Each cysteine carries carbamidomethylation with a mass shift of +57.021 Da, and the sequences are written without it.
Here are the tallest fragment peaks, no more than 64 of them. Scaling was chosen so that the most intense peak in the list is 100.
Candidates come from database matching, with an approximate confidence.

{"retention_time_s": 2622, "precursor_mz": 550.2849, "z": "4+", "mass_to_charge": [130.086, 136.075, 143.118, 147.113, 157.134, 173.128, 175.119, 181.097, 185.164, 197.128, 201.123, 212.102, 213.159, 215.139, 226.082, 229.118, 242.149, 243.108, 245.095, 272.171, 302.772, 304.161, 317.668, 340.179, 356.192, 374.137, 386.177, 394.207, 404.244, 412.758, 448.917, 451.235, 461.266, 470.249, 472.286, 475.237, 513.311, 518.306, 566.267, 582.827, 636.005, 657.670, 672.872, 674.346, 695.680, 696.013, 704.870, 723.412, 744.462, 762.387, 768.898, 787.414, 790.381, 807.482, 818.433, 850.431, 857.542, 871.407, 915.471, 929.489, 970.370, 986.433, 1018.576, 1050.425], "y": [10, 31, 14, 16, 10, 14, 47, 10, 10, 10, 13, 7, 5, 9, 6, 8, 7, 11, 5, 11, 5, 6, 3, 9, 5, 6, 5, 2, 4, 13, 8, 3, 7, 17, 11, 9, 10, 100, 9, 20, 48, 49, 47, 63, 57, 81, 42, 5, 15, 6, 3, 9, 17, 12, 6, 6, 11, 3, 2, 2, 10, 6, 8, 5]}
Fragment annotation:
  175.119 y1
  472.286 y4
  412.758 y7 2+
  518.306 y9 2+
  582.827 y10 2+
  704.870 y12 2+
  470.249 y12 3+
  768.898 y13 2+
  850.431 y14 2+
  695.680 y17 3+
  229.118 b2
  790.381 b6
  807.482 y7-NH3
  404.244 y7-NH3 2+
  461.266 y8-NH3 2+
  1018.576 y9-NH3
  672.872 y12-CH4SO 2+
  818.433 y14-CH4SO 2+
  201.123 a2
  762.387 a6
  197.128 internal VP
  212.102 internal PN
  245.095 internal PM[+15.9949]
  374.137 internal PM[+15.9949]E
  386.177 internal DNR
  136.075 imm Y
  696.013 y17 3+ 13C
ID: LDNRYQPM[+15.9949]EPNPRVPLSR
Assignment confidence: 60%
Other candidates: LDNRYQP[+15.9949]MEPNPRVPLSR (confidence 15%)
The doubt is over which residue is modified.

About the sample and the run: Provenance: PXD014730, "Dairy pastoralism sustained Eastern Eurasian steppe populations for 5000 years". Sample organism: Homo sapiens. Sample conditions: material: dental calculus; extract: demineralized, SP3 protein extraction. The digestion used trypsin. The spectra were recorded on Q Exactive.